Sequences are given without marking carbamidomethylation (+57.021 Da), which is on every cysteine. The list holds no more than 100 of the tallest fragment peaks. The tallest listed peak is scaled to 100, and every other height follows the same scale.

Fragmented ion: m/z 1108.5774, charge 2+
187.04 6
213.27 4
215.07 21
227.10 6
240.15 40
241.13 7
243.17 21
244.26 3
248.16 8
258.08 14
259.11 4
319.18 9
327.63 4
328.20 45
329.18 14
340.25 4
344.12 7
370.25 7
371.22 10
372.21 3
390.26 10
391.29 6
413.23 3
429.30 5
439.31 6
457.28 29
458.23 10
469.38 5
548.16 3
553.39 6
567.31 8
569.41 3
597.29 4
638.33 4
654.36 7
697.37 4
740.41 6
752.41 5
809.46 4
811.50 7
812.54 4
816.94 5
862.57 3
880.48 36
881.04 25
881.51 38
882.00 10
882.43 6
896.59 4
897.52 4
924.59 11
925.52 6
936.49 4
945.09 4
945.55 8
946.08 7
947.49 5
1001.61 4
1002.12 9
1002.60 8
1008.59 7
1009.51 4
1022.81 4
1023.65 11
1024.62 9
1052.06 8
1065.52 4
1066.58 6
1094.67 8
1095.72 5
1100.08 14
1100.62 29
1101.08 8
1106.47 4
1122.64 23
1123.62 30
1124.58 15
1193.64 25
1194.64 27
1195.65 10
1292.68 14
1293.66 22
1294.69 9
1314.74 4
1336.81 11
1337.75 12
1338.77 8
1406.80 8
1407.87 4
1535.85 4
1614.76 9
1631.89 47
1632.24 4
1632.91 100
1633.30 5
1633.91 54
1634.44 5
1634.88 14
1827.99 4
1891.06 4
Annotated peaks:
  248.16 y2
  319.18 y3
  390.26 y4
  553.39 y5
  654.36 y6
  880.48 y8
  1008.59 y10
  1065.52 y11
  1122.64 y12
  1193.64 y13
  597.29 y13^2
  1292.68 y14
  1631.89 y17
  945.09 y19^2
  1001.61 y20^2
  215.07 b2
  328.20 b3
  457.28 b4
  811.50 b7
  924.59 b8
  1023.65 b9
  1094.67 b10
  1336.81 b14
  862.57 y8-18
  1614.76 y17-17
  439.31 b4-18
  567.31 b5-18
  429.30 a4
  896.59 a8
  1066.58 a10
  458.23 b4 isotope
  812.54 b7 isotope
  925.52 b8 isotope
  1009.51 y10 isotope
  1024.62 b9 isotope
  1095.72 b10 isotope
Putative peptide: DVIEKPEIVAGGGAPETYAATK - 0.99
Monoisotopic mass: 2215.1372 Da | Error: +1.4 ppm | Matched intensity: 37% | Bonds covered: 16 of 21 | Protein match: Thermosome (Nmar_1792, A9A3Y8) | Residues: 404-425 | Organism: Nitrosopumilus maritimus | Observed mass: 2215.140 Da

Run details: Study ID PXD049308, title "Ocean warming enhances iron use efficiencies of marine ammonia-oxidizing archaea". The sample was taken from Nitrosopumilus maritimus SCM1. Experimental condition: strain: SCM1; material: whole cells; medium: trace metal clean medium with 1 mM ammonia. Cleaved with trypsin. Tandem mass spectra were obtained on Orbitrap Fusion. Fragment tolerance: 0.5 m/z.